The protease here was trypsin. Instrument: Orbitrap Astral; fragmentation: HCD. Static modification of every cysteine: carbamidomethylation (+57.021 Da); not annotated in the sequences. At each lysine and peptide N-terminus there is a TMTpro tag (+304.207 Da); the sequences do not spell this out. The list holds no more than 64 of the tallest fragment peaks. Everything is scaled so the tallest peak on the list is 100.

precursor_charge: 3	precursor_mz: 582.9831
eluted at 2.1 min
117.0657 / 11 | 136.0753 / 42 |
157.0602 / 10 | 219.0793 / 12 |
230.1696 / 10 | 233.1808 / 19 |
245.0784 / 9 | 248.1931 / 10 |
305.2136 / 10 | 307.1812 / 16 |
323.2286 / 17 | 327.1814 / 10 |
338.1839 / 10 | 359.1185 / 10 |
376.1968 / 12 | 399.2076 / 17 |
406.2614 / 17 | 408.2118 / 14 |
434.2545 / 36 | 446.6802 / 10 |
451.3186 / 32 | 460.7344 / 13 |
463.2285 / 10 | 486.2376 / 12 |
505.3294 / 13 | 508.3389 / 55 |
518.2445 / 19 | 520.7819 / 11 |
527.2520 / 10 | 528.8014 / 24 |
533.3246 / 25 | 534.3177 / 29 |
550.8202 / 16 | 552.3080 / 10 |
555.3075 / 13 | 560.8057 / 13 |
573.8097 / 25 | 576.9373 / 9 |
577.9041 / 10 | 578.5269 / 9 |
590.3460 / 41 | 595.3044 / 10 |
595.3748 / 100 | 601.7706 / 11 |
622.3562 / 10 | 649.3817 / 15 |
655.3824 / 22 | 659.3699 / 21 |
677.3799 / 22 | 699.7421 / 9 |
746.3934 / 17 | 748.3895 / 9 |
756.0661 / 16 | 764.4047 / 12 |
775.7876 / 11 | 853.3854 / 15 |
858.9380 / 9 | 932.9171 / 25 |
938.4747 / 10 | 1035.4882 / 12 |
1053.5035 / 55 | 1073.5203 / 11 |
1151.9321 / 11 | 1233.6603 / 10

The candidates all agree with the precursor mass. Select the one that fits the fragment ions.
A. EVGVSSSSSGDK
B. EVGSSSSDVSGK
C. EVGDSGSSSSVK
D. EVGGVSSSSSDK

Answer: B (EVGSSSSDVSGK). Matched b and y ions per candidate: 4 for A, 10 for B, 4 for C and 4 for D.

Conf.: near certain
Identified fragments:
m/z 451.3186: y1
m/z 508.3389: y2
m/z 595.3748: y3
m/z 434.2545: b1
m/z 533.3246: b2
m/z 590.3460: b3
m/z 677.3799: b4
m/z 764.4047: b5
m/z 938.4747: b7
m/z 1053.5035: b8
m/z 659.3699: b4-18
m/z 746.3934: b5-18
m/z 1035.4882: b8-18
m/z 406.2614: a1
m/z 505.3294: a2
m/z 649.3817: a4
m/z 305.2136: intact tag